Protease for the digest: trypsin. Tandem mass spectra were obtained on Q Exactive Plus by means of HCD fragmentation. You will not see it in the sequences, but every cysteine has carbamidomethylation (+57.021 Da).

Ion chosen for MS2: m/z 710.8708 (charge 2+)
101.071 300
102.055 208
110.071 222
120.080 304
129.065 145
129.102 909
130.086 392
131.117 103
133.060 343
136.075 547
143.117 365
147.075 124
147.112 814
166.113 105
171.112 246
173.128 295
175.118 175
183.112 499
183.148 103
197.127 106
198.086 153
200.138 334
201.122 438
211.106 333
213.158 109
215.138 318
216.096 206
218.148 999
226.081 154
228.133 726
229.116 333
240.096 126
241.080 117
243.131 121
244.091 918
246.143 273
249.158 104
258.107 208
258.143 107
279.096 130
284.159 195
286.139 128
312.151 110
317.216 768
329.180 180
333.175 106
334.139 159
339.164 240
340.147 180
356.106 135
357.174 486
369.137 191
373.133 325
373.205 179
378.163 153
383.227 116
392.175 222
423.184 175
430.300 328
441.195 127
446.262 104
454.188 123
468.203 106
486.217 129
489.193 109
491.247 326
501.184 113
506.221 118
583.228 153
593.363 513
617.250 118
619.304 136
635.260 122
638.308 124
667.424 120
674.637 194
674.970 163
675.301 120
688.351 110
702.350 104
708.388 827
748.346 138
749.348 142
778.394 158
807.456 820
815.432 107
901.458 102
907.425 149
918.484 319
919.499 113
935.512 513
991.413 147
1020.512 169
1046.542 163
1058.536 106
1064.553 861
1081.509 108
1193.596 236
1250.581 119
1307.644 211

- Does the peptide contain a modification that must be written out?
  Negative.

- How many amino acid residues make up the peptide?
  A total of 12 residues.

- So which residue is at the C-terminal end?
  Residue: lysine (K).

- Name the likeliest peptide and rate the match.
  LDQEQVDYIVAK, probability 99%

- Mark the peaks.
  147.112 y1 +K
218.148 y2 +A
317.216 y3 +V
430.300 y4 +I
593.363 y5 +Y
708.388 y6 +D
807.456 y7 +V
935.512 y8 +Q
1064.553 y9 +E
1307.644 y11 +DQ
229.116 b2 +LD
357.174 b3 +Q
486.217 b4 +E
129.102 y1-18
130.086 y1-17
200.138 y2-18
918.484 y8-17
1046.542 y9-18
211.106 b2-18
339.164 b3-18
340.147 b3-17
468.203 b4-18
201.122 a2
329.180 a3
702.350 prec-17^2
143.117 internal-VA-28
171.112 internal-VA
213.158 internal-IV
216.096 internal-DQ-28
228.133 internal-QV
240.096 internal-QE-18
244.091 internal-DQ
258.107 internal-QE
279.096 internal-DY
373.133 internal-DQE
378.163 internal-VDY
491.247 internal-VDYI
506.221 internal-QVDY
101.071 Q immonium
102.055 E immonium
136.075 Y immonium

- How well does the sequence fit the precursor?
  By calculation the m/z is 710.8696, which means an error of +1.7 ppm.

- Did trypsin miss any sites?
  Zero.

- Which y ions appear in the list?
  y1, y2, y3, y4, y5, y6, y7, y8, y9 and y11.